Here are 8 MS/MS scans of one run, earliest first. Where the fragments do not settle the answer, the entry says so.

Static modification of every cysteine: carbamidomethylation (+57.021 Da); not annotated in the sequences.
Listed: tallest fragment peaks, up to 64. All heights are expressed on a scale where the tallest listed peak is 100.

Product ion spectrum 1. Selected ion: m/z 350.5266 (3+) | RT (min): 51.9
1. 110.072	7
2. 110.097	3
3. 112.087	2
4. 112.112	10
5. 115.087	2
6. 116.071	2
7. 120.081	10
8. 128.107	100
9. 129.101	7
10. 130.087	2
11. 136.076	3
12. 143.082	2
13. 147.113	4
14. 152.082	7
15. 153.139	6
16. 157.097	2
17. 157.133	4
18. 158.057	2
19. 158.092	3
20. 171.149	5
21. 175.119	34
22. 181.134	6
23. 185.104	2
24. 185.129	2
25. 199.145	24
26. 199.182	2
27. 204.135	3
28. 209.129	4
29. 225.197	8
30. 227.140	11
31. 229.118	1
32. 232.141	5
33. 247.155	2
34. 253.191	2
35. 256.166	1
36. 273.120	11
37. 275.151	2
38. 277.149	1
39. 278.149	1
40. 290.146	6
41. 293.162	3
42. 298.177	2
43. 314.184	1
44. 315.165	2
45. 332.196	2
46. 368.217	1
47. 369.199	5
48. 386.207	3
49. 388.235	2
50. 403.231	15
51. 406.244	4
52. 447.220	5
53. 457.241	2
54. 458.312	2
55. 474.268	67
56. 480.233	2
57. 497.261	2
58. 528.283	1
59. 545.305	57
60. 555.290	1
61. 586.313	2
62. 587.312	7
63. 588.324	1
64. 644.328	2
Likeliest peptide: (ac)-HLLFQHGR
Certainty: good
Fragment matches: y1+ = 175.119; y2+ = 232.141; y3+ = 369.199; y3++ = 185.104; y4+ = 497.261; y5+ = 644.328; b2+ = 293.162; b3+ = 406.244; y1-NH3+ = 158.092; y4-NH3+ = 480.233; b2-H2O+ = 275.151; b3-H2O+ = 388.235; a1+ = 152.082; imm(H) = 110.072; imm(R-NH3) = 112.087; imm(F) = 120.081

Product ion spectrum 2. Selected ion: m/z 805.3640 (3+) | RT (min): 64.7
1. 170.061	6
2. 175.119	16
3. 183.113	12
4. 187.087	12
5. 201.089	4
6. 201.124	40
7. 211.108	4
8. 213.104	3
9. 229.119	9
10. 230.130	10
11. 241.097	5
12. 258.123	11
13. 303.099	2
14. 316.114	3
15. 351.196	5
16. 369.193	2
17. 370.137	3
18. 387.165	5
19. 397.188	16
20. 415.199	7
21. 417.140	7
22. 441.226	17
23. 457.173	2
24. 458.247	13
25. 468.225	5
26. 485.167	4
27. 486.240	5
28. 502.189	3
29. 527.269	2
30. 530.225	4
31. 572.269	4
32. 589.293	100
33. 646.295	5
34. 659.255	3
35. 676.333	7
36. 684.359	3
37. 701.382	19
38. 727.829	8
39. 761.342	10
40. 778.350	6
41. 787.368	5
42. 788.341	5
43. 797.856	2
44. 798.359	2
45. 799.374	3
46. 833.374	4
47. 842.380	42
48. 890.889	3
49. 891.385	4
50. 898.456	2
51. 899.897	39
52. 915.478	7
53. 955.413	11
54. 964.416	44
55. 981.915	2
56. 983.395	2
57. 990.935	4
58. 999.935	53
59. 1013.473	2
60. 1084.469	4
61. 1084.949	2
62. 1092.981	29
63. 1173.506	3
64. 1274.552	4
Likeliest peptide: EVWAEDAGTYTCDVDNQAGRR at M+1
Certainty: good
Fragment matches: y1+ = 175.119; y6+ = 701.382; y6++ = 351.196; y8+ = 915.478; y8++ = 458.247; y11++ = 646.295; y12++ = 727.829; y13++ = 778.350; y15++ = 842.380; y16++ = 899.897; y17++ = 964.416; y18++ = 999.935; y19++ = 1092.981; b2+ = 229.119; b3+ = 415.199; b4+ = 486.240; y6-NH3+ = 684.359; y8-NH3+ = 898.456; y9-NH3+ = 1013.473; y10-NH3+ = 1173.506; y11-NH3+ = 1274.552; y14-H2O++ = 797.856; y15-H2O++ = 833.374; y16-H2O++ = 890.889; y16-NH3++ = 891.385; y17-H2O++ = 955.413; y18-H2O++ = 990.935; y19-NH3++ = 1084.469; b2-H2O+ = 211.108; b3-H2O+ = 397.188; b4-H2O+ = 468.225; a2+ = 201.124; int. AE = 201.089; int. WA-CO = 230.130; int. WA = 258.123; int. AED = 316.114; int. WAE = 387.165; y14-H2O++ isotope = 798.359

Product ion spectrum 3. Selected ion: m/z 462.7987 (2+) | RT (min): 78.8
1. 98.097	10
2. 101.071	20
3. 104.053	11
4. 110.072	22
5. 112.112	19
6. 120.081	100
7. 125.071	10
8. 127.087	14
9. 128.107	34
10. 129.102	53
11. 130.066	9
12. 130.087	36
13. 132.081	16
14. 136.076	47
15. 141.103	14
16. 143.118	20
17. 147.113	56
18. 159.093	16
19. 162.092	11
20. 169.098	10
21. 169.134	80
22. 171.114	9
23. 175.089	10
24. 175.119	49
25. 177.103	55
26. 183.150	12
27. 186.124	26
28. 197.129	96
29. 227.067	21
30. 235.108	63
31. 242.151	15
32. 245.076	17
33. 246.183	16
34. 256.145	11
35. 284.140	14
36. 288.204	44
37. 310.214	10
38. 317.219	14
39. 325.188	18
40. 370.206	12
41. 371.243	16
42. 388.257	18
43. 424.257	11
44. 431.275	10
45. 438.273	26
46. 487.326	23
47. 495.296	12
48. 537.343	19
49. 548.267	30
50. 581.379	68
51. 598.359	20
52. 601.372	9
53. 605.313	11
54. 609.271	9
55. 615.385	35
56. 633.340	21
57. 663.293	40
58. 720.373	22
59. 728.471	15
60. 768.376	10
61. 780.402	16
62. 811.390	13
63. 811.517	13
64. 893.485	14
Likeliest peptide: (+26)-IGLQVAAVK
Certainty: fair
Fragment matches: y1+ = 147.113; y2+ = 246.183; y3+ = 317.219; y4+ = 388.257; y5+ = 487.326; y6+ = 615.385; y7+ = 728.471; b2+ = 197.129; b3+ = 310.214; b4+ = 438.273; b5+ = 537.343; y1-H2O+ = 129.102; y1-NH3+ = 130.087; y6-NH3+ = 598.359; a1+ = 112.112; a2+ = 169.134; int. VAA = 242.151; imm(Q) = 101.071

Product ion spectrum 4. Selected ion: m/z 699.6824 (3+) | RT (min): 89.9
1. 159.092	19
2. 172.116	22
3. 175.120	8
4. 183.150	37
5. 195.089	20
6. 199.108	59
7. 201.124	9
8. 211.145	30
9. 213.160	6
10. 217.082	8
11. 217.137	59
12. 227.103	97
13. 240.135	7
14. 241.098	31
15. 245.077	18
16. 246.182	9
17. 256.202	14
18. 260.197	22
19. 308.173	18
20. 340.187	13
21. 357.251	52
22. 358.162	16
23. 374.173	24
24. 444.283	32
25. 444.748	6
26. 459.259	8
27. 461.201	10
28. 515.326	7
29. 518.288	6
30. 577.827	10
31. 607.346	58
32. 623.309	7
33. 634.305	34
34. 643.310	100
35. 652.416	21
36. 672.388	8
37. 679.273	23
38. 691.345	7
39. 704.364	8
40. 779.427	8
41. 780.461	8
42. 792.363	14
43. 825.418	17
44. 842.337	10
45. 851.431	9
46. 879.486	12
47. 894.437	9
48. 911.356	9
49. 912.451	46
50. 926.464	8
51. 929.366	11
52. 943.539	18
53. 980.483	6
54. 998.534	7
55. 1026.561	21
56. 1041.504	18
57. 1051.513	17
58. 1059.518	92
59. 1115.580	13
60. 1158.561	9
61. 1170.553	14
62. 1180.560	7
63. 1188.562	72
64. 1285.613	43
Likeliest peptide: MIGHLINHEAEFWEELK at M+1
Certainty: good
Fragment matches: y2+ = 260.197; y4+ = 518.288; y5+ = 704.364; y6+ = 851.431; y7+ = 980.483; y8+ = 1051.513; y9+ = 1180.560; y15++ = 926.464; b7+ = 779.427; b11++ = 623.309; a2+ = 217.137; imm(W) = 159.092

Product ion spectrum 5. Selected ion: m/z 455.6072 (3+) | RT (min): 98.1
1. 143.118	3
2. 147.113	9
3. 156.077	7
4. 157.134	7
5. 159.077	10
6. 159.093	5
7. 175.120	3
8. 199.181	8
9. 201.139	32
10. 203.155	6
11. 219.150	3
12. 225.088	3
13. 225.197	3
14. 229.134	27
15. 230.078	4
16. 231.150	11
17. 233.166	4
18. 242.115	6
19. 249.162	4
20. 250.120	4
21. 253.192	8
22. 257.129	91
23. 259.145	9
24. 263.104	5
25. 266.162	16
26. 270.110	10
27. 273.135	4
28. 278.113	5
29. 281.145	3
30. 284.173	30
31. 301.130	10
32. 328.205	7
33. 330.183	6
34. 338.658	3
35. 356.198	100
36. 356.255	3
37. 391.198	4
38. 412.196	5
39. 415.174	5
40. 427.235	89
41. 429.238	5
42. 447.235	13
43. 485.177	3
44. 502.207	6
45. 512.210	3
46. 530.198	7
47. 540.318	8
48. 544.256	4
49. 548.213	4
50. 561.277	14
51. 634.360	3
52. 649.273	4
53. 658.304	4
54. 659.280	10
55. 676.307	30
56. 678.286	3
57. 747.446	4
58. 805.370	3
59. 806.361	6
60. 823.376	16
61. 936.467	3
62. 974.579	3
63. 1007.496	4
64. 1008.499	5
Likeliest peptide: ILYNILMDLKK at M+1
Certainty: tentative
Fragment matches: y1+ = 147.113; y5+ = 634.360; y6+ = 747.446; y8+ = 974.579; a2+ = 199.181

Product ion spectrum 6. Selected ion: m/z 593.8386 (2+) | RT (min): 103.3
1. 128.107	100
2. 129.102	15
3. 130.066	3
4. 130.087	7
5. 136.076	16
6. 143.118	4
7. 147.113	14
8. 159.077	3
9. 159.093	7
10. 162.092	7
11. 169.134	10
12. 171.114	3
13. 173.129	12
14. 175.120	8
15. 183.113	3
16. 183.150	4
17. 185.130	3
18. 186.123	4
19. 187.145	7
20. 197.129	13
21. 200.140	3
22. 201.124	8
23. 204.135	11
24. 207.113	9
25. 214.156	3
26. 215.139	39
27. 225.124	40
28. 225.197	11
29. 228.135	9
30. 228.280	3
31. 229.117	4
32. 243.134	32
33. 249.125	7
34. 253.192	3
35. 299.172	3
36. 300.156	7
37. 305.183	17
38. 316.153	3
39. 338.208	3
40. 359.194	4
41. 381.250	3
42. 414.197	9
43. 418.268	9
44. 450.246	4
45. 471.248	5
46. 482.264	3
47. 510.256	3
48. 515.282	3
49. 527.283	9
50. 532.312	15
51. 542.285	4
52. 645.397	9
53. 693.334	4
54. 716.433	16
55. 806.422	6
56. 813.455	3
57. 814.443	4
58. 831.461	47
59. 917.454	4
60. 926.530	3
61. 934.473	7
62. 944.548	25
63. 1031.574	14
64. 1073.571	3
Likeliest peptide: (ac)-LSIDALNLTGK
Certainty: good
Fragment matches: y1+ = 147.113; y2+ = 204.135; y3+ = 305.183; y4+ = 418.268; y5+ = 532.312; y6+ = 645.397; y7+ = 716.433; y8+ = 831.461; y9+ = 944.548; y10+ = 1031.574; b2+ = 243.134; b4+ = 471.248; b5+ = 542.285; y1-H2O+ = 129.102; y1-NH3+ = 130.087; y2-H2O+ = 186.123; y5-NH3+ = 515.282; y8-H2O+ = 813.455; y8-NH3+ = 814.443; y9-H2O+ = 926.530; b2-H2O+ = 225.124; b3-H2O+ = 338.208; a1+ = 128.107; a2+ = 215.139; int. TG = 159.077; int. SI-CO = 173.129; int. SI-H2O = 183.113; int. AL = 185.130; int. LN-CO = 200.140; int. SI = 201.124; int. LN = 228.135; int. ID = 229.117; int. ALN = 299.172; int. IDA = 300.156; int. SID = 316.153; int. DALN = 414.197

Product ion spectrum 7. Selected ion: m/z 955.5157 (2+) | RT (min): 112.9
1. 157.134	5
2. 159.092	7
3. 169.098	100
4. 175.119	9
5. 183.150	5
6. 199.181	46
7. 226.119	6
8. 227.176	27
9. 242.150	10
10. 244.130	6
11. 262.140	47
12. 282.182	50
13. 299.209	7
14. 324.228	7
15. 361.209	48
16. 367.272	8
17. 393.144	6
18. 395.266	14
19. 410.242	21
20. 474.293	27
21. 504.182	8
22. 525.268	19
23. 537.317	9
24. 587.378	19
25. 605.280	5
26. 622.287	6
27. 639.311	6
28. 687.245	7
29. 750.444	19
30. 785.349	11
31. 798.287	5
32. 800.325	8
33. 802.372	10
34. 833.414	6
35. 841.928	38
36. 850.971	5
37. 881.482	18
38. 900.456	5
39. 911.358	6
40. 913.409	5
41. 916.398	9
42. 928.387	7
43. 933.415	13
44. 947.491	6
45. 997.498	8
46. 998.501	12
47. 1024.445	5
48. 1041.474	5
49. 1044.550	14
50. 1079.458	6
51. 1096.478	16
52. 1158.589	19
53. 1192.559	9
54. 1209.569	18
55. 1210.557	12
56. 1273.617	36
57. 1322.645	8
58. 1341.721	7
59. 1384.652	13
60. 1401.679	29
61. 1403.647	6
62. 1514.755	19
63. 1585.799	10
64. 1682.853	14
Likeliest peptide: ILPALQDNYMYLIVDK at M+1
Certainty: firm
Fragment matches: y2+ = 262.140; y3+ = 361.209; y4+ = 474.293; y5+ = 587.378; y6+ = 750.444; y7+ = 881.482; y8+ = 1044.550; y9+ = 1158.589; y10+ = 1273.617; y11+ = 1401.679; y12+ = 1514.755; y13+ = 1585.799; y14+ = 1682.853; y14++ = 841.928; b2+ = 227.176; b3+ = 324.228; b4+ = 395.266; b11+ = 1322.645; y2-H2O+ = 244.130; y11-NH3+ = 1384.652; y14-NH3++ = 833.414; a2+ = 199.181; a4+ = 367.272; int. PA = 169.098; int. LQ = 242.150; int. LPA = 282.182; int. DNY = 393.144; int. PALQ = 410.242; int. PALQD = 525.268; int. PALQDN = 639.311

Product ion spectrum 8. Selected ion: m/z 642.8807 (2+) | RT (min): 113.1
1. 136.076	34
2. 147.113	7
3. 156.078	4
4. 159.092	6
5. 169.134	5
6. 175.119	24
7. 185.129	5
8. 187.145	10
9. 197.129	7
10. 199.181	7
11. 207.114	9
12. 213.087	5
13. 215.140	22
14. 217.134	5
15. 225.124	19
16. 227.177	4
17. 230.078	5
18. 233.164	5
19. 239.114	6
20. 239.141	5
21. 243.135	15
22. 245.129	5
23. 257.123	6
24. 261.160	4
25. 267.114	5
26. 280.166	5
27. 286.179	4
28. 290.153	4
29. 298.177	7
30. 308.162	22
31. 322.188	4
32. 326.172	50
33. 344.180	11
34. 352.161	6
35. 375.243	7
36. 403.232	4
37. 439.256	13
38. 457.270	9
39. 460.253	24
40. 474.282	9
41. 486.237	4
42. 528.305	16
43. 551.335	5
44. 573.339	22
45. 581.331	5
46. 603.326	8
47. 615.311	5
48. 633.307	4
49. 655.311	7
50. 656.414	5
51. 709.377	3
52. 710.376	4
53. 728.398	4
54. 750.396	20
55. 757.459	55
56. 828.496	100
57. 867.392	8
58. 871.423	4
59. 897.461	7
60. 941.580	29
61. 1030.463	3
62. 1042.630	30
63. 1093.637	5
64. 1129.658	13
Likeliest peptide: (ac)-LSTIALALGVER
Certainty: good
Fragment matches: y1+ = 175.119; y3+ = 403.232; y4+ = 460.253; y5+ = 573.339; y7+ = 757.459; y8+ = 828.496; y9+ = 941.580; y10+ = 1042.630; y11+ = 1129.658; b2+ = 243.135; b3+ = 344.180; b4+ = 457.270; b5+ = 528.305; b2-H2O+ = 225.124; b3-H2O+ = 326.172; b4-H2O+ = 439.256; a2+ = 215.140; int. IA = 185.129; int. TIA = 286.179

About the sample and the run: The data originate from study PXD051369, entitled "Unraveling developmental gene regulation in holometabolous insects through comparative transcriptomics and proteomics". Species sampled: Bombyx mori. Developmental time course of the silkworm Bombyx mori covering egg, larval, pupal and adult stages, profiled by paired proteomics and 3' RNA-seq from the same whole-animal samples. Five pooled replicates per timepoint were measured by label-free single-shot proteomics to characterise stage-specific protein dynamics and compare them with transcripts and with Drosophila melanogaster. Experimental condition: material: whole animal; time: pupa, day 3 post-pupation; stage: pupa. Digestion was done with trypsin. For these measurements the instrument was Orbitrap Exploris 480 and fragmentation was done by HCD.